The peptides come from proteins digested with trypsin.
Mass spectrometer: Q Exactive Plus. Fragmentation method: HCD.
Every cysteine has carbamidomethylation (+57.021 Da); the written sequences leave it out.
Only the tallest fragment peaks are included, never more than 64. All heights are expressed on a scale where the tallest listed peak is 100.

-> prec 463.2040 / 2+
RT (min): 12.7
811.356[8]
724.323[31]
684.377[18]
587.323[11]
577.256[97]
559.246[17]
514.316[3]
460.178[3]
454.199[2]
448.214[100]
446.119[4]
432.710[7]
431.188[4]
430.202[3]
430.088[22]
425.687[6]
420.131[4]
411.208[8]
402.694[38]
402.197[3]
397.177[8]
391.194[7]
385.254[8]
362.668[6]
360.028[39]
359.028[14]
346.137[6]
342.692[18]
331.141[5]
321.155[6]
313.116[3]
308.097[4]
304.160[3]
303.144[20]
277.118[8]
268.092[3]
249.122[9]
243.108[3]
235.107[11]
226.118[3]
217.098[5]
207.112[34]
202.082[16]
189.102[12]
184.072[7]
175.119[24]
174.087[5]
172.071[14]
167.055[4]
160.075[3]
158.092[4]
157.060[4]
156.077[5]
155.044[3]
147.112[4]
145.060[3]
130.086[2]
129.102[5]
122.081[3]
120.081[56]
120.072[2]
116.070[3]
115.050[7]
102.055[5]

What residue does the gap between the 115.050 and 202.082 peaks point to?
The match is serine (S): gap 87.032, residue mass 87.032.

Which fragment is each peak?
175.119  y1 +R
304.160  y2 +E
391.194  y3 +S
448.214  y4 +G
577.256  y5 +E
724.323  y6 +F
362.668  y6^2
811.356  y7 +S
115.050  b2 +GG
202.082  b3 +S
158.092  y1-NH3
430.202  y4-H2O
431.188  y4-NH3
559.246  y5-H2O
397.177  y7-H2O^2
425.687  y8-H2O^2
184.072  b3-H2O
331.141  b4-H2O
460.178  b5-H2O
174.087  a3
454.199  precursor-H2O^2
145.060  internal GS
207.112  internal SF-CO
217.098  internal SF-H2O
235.107  internal SF
249.122  internal FE-CO
277.118  internal FE
102.055  E immonium
120.081  F immonium

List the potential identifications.
GGSFEGSER
Probability correct: 99%

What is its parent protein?
peptidylprolyl isomerase (AXG93_2899s1200, A0A176VCR8), residues 211 to 219 (shared; other genes: 1).

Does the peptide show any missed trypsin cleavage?
No.

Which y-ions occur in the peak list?
y1, y2, y3, y4, y5, y6 and y7.

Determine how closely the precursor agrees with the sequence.
Computed m/z 463.2041, giving -0.3 ppm error.